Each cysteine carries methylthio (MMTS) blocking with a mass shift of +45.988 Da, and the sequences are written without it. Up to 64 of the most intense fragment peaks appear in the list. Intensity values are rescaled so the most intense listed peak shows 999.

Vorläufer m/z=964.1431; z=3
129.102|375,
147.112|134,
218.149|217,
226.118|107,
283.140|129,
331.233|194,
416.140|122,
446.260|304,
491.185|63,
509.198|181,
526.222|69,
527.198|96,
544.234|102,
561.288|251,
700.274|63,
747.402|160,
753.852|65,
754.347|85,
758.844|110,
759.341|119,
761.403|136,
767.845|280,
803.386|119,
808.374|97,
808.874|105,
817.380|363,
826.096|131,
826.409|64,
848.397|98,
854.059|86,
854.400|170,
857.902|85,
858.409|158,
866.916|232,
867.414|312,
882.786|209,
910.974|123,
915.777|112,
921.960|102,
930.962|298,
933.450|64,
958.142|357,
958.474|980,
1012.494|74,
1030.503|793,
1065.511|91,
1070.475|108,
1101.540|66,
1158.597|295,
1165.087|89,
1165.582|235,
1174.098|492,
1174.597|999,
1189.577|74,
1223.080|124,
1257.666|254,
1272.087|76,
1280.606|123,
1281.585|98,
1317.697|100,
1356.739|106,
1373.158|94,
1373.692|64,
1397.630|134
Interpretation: EDGNKPGKEDGNGVHVVKPGDTVN[Deamidated]DIAK
Estimated confidence: high, 99%
PTMs: deamidation on N24 | Chemical formula: C121H196N36O46 | Theoretical neutral mass: 2889.4104 Da | Explained intensity: 83% | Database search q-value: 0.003 | Source protein: Immunoglobulin G-binding protein A (spa, P38507) | Location: 401-428 | Precursor neutral mass: 2889.407 Da
Peak labels: 129.102 (y1-H2O) | 147.112 (y1) | 218.149 (y2) | 331.233 (y3) | 416.140 (b4) | 446.260 (y4) | 526.222 (b5-H2O) | 544.234 (b5) | 561.288 (y5) | 747.402 (y14^2) | 758.844 (b15-H2O^2) | 759.341 (b15-NH3^2) | 761.403 (y7) | 767.845 (b15^2) | 808.374 (b16-H2O^2) | 808.874 (b16-NH3^2) | 817.380 (b16^2) | 826.409 (b8) | 857.902 (b17-H2O^2) | 858.409 (b17-H2O^2 iso1) | 866.916 (b17^2) | 867.414 (b17^2 iso1) | 882.786 (y26^3) | 910.974 (y18^2) | 921.960 (b18-H2O^2) | 930.962 (b18^2) | 933.450 (y9) | 958.142 (p-H2O^3) | 958.474 (p-NH3^3) | 1012.494 (y10-H2O) | 1030.503 (y10) | 1065.511 (b21^2) | 1070.475 (b10) | 1158.597 (y11) | 1165.087 (y23-H2O^2) | 1165.582 (y23-H2O^2 iso1) | 1174.098 (y23^2) | 1174.597 (y23^2 iso1) | 1223.080 (b24^2) | 1257.666 (y12) | 1272.087 (b25-NH3^2) | 1280.606 (b25^2) | 1356.739 (y13) | 1397.630 (b14)

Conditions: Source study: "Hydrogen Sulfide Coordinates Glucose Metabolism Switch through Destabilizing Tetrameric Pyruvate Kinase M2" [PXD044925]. The sample was prepared from Homo sapiens. Conditions of this sample: strain: MDA-MB-231; material: cell lysate; treatment: sodium hydrosulfide (NaHS); dose: 100 nM for 30 min; extract: anti-PKM2 immunoprecipitation. Protein digestion was performed with trypsin. The fragments were produced by HCD.